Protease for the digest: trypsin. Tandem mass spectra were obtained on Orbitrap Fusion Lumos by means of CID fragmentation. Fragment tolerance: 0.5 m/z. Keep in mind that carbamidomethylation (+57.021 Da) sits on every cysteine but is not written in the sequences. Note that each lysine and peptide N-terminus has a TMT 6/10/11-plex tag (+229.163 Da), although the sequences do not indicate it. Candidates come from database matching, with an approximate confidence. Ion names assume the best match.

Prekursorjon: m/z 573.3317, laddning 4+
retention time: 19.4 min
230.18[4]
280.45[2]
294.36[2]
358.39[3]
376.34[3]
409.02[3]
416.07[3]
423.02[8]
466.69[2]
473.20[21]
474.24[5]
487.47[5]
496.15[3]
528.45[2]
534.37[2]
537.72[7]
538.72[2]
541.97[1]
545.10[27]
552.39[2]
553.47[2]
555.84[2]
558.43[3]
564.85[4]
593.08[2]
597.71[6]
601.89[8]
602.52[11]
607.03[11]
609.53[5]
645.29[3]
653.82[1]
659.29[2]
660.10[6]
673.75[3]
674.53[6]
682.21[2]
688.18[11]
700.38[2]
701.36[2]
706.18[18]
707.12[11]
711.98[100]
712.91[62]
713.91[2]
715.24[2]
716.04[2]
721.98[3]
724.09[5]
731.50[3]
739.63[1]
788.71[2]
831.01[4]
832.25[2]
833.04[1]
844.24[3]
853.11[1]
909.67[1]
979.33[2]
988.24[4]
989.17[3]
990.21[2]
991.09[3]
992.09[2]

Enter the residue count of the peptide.
11 residues.

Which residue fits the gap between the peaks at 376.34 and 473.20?
For a gap of 96.86, the match is proline (P), with residue mass 97.05.

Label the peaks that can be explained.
{"376.34": "y(1) +K", "473.20": "y(2) +P", "601.89": "y(6)(2+)", "659.29": "y(7)(2+) +D", "724.09": "y(8)(2+) +E", "545.10": "b(5)(2+)", "673.75": "b(7)(2+) +EE", "607.03": "b(9)(3+) +NK", "474.24": "y(2)+i"}

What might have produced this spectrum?
KQEEDEENKPK - 99%

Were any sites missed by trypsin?
Yes, 1; the enzyme did not cut after K1.

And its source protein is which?
Ankyrin repeat and KH domain-containing protein 1 (ANKHD1, Q8IWZ3), residues 1470 to 1480.

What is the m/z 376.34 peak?
m/z: 376.34 | Ion: y(1) | Description: the last residue (K), charge 1+